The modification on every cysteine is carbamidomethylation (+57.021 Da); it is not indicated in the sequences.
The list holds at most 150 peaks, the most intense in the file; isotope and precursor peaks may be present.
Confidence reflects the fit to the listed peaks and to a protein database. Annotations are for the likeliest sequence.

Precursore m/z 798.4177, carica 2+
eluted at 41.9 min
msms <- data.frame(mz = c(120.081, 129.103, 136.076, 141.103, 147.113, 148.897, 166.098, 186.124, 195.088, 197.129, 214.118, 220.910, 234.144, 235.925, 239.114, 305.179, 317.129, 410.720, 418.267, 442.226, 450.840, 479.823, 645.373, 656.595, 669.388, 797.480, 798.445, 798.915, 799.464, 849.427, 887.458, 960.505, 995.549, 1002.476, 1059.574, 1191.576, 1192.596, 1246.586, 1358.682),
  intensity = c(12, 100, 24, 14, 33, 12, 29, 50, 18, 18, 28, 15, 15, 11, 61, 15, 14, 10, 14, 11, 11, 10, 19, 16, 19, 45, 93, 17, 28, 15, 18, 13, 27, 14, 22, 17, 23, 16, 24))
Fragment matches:
mz,ion
147.113,y1 +K
305.179,y3 +GT
418.267,y4 +I
849.427,y8
1191.576,y12
129.103,y1-H2O
136.076,imm. Y
Peptide: KYLGDVASSEQIGTK, 90%
Chemical formula: C69H114N18O25
Share of listed intensity explained: 23%
Bonds covered: 5 of 14

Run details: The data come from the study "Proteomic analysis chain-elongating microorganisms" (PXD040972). Conditions of this sample: organism: Clostridium kluyveri-dominated enrichment culture; material: cell pellet; medium: mineral medium. The sample was digested using trypsin. Data were collected with HCD fragmentation on Q Exactive.